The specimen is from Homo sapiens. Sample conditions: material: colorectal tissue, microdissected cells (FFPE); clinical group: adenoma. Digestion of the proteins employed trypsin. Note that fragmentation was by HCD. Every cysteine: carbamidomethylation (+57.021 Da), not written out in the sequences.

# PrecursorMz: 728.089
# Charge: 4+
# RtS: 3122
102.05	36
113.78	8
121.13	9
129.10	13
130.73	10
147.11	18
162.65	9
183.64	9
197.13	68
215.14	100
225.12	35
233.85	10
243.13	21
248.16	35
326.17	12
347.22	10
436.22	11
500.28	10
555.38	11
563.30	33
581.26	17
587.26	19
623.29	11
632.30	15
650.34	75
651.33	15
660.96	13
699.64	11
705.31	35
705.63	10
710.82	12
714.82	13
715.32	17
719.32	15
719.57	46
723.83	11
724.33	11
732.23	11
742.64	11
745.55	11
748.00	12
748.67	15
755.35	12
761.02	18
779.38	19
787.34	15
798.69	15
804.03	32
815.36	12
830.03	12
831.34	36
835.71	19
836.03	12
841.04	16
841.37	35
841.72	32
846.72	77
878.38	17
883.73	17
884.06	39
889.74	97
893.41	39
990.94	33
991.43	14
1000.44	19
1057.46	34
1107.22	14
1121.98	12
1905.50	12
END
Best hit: ELEQEEEERKREENTSNESTDVTK
Est. probability: 0.90
Modifications: none
Monoisotopic mass: 2908.3170 Da
Explained intensity: 46%
Backbone bonds with an ion: 11 of 23
Protein match: Histone acetyltransferase p300 (EP300, Q09472)
Taxon: Homo sapiens
Peak labels: 102.05 -> a1, 129.10 -> y1-H2O, 147.11 -> y1, 215.14 -> a2, 225.12 -> b2-H2O, 243.13 -> b2, 248.16 -> y2, 347.22 -> y3, 563.30 -> y5, 650.34 -> y6, 723.83 -> prec-NH3 4+, 761.02 -> y19 3+, 779.38 -> y7, 804.03 -> y20 3+, 846.72 -> y21 3+, 889.74 -> y22 3+, 893.41 -> y8, 1000.44 -> b16-NH3 2+, 1057.46 -> b17-NH3 2+, 1121.98 -> b18-NH3 2+